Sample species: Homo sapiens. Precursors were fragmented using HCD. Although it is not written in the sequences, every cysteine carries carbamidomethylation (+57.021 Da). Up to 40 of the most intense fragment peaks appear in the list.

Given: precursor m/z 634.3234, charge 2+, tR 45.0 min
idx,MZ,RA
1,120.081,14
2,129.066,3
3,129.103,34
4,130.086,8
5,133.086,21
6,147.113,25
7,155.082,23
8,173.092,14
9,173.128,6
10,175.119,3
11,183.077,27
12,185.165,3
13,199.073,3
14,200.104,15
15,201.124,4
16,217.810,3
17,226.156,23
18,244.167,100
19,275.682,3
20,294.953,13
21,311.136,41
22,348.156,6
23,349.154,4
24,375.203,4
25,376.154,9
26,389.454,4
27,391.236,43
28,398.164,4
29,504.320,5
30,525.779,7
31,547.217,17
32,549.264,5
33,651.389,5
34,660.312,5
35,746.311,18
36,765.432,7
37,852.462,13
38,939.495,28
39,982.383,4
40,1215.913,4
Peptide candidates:
- EAQSSNFLFPK (0.99)
Modified residues: none
Theoretical neutral mass: 1266.6245 Da
Precursor mass error: +6.1 ppm
Matched intensity: 75%
Protein's organism: Homo sapiens
Observed mass: 1266.632 Da
Stretches of unproven order: E1-Q3
Peak labels: 244.167 y2, 391.236 y3, 311.136 b3-H2O, 129.103 y1-H2O, 939.495 y8, 183.077 b2-H2O, 147.113 y1, 226.156 y2-H2O, 746.311 b7-H2O, 200.104 internal AQ, 173.092 a2, 120.081 imm F, 852.462 y7, 130.086 y1-NH3, 765.432 y6, 651.389 y5, 504.320 y4, 375.203 internal NFL, 349.154 internal SNF, 398.164 b4-H2O